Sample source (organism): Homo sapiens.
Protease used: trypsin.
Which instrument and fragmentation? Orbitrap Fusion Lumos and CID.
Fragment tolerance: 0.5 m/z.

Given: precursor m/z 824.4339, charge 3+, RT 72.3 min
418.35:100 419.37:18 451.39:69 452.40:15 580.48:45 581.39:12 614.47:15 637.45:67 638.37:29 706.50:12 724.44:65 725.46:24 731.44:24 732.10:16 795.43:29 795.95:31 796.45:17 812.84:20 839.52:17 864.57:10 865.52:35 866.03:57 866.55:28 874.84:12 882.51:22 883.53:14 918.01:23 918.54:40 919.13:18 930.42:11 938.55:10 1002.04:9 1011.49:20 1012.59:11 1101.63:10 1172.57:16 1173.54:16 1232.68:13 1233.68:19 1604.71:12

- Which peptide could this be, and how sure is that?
  [+304.2071]-LPVGSQC[+57.0215]SVDLESASGEK[+304.2071] - 0.99

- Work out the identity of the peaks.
  418.35,b1
419.37,b1 13C
451.39,y1
452.40,y1 13C
580.48,y2
581.39,y2 13C
614.47,b3
637.45,y3
638.37,y3 13C
706.50,y4-H2O
724.44,y4
725.46,y4 13C
795.43,y5 or b12^2+
864.57,y6-H2O
865.52,b14-H2O^2+ or y6-NH3
874.84,b14^2+
882.51,y6
883.53,y6 13C
918.01,b15^2+
1002.04,b17-H2O^2+
1011.49,y7
1012.59,y7 13C
1232.68,b9

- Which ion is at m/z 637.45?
  The m/z 637.45 peak is y3, meaning the last 3 residues (GEK), charge 1+.

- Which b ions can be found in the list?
  b1, b3, b9, b14 and b15.